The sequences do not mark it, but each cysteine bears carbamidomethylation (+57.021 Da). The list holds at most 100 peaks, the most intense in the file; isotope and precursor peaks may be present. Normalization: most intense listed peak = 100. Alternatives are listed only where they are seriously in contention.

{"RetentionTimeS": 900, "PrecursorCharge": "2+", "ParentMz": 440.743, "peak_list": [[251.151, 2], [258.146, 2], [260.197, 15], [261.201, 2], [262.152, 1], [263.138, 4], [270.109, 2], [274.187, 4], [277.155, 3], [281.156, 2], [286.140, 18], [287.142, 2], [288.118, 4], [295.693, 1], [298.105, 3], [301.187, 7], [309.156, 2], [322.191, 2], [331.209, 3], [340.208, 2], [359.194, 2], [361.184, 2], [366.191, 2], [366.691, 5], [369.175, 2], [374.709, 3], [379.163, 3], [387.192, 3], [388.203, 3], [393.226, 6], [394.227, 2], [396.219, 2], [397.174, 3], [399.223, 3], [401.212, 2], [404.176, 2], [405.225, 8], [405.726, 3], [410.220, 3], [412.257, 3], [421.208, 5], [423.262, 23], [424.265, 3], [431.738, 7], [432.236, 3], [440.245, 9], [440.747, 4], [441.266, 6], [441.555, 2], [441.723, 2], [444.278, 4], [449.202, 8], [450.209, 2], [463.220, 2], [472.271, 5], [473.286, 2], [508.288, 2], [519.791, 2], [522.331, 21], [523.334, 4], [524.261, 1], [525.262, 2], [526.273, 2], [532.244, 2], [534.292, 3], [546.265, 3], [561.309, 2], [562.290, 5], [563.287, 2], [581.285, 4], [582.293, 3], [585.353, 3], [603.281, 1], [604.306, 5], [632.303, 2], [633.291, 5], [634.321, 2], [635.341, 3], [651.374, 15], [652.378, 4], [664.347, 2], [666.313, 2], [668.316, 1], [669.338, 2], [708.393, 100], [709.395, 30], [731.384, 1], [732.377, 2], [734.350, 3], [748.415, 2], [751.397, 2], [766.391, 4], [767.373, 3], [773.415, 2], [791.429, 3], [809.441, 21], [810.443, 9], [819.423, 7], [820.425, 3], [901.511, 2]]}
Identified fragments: 260.197 is y2, 261.201 is y2 iso1, 263.138 is internal-VY, 270.109 is internal-TGE-H2O, 277.155 is internal-YL, 286.140 is internal-GEV, 287.142 is internal-GEV iso1, 288.118 is internal-TGE, 387.192 is internal-TGEV, 396.219 is y7-H2O++, 405.225 is y7++, 405.726 is y7++ iso1, 423.262 is y3, 424.265 is y3 iso1, 431.738 is p-H2O++, 432.236 is p-H2O++ iso1, 440.747 is p++, 449.202 is internal-GEVY, 450.209 is internal-GEVY iso1, 522.331 is y4, 523.334 is y4 iso1, 603.281 is b6-H2O, 651.374 is y5, 652.378 is y5 iso1, 708.393 is y6, 709.395 is y6 iso1, 791.429 is y7-H2O, 809.441 is y7, 810.443 is y7 iso1
Proposed sequence: ATGEVYLK (confidence 99%)
Mods: none
Molecular formula: C40H65N9O13
Organism: Myxococcus xanthus

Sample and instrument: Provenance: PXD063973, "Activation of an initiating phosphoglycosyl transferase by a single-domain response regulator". Biological source: Myxococcus xanthus DK 1622. Conditions of this sample: strain: DK1622 background; material: cells. The protease used was trypsin. Instrument and fragmentation method: Orbitrap Exploris 480, HCD.